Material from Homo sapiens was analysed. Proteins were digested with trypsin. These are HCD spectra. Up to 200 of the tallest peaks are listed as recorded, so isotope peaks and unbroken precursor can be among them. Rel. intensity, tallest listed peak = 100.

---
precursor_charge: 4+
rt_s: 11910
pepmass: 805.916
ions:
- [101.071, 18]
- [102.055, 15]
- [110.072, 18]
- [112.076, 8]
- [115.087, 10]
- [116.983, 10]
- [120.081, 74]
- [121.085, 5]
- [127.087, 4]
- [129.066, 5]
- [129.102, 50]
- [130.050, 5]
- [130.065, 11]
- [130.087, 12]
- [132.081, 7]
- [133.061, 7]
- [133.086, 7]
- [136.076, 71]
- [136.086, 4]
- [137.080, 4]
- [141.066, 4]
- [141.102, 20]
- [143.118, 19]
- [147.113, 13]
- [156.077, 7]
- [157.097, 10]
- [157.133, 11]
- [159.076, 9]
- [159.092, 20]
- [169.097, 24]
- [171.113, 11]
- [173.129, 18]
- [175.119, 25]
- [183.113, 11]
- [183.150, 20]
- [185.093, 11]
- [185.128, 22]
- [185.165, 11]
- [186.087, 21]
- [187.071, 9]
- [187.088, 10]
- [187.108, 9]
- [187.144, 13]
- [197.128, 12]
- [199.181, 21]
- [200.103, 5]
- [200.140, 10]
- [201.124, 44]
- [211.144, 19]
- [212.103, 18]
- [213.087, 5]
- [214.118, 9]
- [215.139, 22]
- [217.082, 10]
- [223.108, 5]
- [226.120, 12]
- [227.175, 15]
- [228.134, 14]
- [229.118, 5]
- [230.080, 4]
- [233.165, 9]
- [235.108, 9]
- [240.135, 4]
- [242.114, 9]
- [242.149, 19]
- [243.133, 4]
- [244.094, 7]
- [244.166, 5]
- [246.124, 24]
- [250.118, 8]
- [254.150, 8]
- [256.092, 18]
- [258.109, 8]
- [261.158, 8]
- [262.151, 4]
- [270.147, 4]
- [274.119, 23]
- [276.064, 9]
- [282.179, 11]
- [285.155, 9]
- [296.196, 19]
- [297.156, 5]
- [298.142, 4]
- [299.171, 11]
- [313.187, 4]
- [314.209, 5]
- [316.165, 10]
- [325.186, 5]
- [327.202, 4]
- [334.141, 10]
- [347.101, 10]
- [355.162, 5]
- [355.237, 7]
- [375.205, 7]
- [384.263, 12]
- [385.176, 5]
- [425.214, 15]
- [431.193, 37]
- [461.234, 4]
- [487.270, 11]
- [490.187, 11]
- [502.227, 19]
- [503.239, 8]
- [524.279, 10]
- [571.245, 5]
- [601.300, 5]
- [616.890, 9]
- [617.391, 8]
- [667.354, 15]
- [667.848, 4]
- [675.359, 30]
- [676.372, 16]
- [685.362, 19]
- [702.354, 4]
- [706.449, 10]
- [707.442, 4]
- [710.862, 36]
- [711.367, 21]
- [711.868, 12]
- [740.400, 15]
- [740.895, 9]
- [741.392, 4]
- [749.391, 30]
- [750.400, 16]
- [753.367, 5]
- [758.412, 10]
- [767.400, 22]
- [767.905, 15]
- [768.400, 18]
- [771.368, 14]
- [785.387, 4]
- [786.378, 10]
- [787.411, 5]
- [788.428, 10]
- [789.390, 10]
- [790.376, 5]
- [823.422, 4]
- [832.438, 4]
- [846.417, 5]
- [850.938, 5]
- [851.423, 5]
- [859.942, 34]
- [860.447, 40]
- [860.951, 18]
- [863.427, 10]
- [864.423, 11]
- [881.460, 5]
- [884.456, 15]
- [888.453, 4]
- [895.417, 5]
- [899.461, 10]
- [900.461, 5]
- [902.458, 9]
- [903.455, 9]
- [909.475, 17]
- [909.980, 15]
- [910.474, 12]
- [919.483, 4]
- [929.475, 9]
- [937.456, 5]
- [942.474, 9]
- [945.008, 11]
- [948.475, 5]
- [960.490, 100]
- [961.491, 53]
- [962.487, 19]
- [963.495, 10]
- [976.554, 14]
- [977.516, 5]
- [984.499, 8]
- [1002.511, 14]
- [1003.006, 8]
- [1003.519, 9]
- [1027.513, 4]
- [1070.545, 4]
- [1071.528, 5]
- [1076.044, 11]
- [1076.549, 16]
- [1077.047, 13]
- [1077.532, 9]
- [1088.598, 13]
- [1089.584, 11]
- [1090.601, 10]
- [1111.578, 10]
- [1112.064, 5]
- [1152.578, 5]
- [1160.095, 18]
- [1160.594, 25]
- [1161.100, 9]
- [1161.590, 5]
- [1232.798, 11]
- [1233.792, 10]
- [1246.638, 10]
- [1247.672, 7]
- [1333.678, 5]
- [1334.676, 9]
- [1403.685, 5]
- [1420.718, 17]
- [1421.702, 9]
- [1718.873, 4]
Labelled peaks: [(101.071, "Imm-Q"), (120.081, "Imm-F"), (121.085, "Imm-F iso1"), (136.076, "Imm-Y"), (137.080, "Imm-Y iso1"), (159.092, "Imm-W"), (175.119, "y1"), (228.134, "internal-AVG"), (246.124, "a2"), (262.151, "y2"), (274.119, "b2"), (282.179, "internal-LPA"), (285.155, "internal-VGQ"), (296.196, "internal-SLL-H2O"), (299.171, "internal-GQL"), (314.209, "internal-SLL"), (316.165, "internal-PAF"), (325.186, "internal-PQV"), (327.202, "internal-TKP"), (334.141, "internal-AFD"), (375.205, "y6²⁺"), (425.214, "y3"), (431.193, "internal-PAFD"), (490.187, "b4"), (502.227, "internal-WTDV"), (524.279, "y4"), (571.245, "b5-H2O"), (601.300, "internal-PAFDAV"), (667.354, "y12²⁺"), (702.354, "y13-NH3²⁺"), (710.862, "y13²⁺"), (711.367, "y13²⁺ iso1"), (711.868, "y13²⁺ iso2"), (749.391, "y6"), (750.400, "y6 iso1"), (758.412, "y14-H2O²⁺"), (767.400, "y14²⁺"), (767.905, "y14²⁺ iso1"), (768.400, "y14²⁺ iso2"), (771.368, "b7-H2O"), (789.390, "b7"), (846.417, "y7-NH3"), (850.938, "y16-H2O²⁺"), (851.423, "y16-NH3²⁺"), (859.942, "y16²⁺"), (860.447, "y16²⁺ iso1"), (860.951, "y16²⁺ iso2"), (863.427, "y7"), (864.423, "y7 iso1"), (884.456, "b8-H2O"), (902.458, "b8"), (903.455, "b8 iso1"), (909.475, "y17²⁺"), (909.980, "y17²⁺ iso1"), (910.474, "y17²⁺ iso2"), (942.474, "y8-H2O"), (945.008, "y18²⁺"), (960.490, "y8"), (961.491, "y8 iso1"), (962.487, "y8 iso2"), (963.495, "y8 iso3"), (1002.511, "y19²⁺"), (1003.006, "y19²⁺ iso1"), (1070.545, "b10"), (1076.044, "y20²⁺"), (1076.549, "y20²⁺ iso1"), (1077.047, "y20²⁺ iso2"), (1088.598, "y9"), (1111.578, "y21²⁺"), (1160.095, "y22²⁺"), (1160.594, "y22²⁺ iso1"), (1161.100, "y22²⁺ iso2"), (1246.638, "y11"), (1333.678, "y12"), (1403.685, "b13"), (1420.718, "y13"), (1718.873, "y16")]
Ranked matches:
- SWTDVSLLPAFDAVGQLSSGTKPNPQVYSR, 99%
Mods: none
Bonds covered: 22 of 29
Species: Homo sapiens
Observed mass: 3219.635 Da